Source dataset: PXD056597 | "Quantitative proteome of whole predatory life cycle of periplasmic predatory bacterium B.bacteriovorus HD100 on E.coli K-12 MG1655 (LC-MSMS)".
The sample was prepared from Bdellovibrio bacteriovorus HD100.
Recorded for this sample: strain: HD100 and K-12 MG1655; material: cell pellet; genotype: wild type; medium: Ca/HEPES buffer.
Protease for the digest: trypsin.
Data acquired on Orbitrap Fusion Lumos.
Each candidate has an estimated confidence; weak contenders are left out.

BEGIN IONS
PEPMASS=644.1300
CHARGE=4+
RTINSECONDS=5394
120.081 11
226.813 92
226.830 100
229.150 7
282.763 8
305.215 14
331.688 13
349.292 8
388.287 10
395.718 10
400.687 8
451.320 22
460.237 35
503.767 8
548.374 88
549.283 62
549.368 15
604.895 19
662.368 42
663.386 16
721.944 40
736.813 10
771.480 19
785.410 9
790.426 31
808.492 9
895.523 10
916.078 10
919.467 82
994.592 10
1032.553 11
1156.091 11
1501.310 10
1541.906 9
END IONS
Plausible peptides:
  (+304.21)-EDLQEIVSFLK(+304.21)DPK(+304.21) [very strong]
Formula: C99[13C]21H196N20[15N]6O34
Precursor error: -1.0 ppm
Bonds covered: 9 of 13
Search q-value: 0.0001
Source protein: ATP-dependent zinc metalloprotease FtsH 1 (ftsH1, Q6MLS7)
Residues: 173-186
Protein's organism: Bdellovibrio bacteriovorus
Observed mass: 2572.491 Da
Ions assigned:
548.374 → y2
919.467 → b5
549.283 → b2
662.368 → b3
721.944 → y7++
790.426 → b4
451.320 → y1
771.480 → y8++
604.895 → y5++
305.215 → tag ion
1032.553 → b6
120.081 → imm F
808.492 → internal FLK(+304.21)D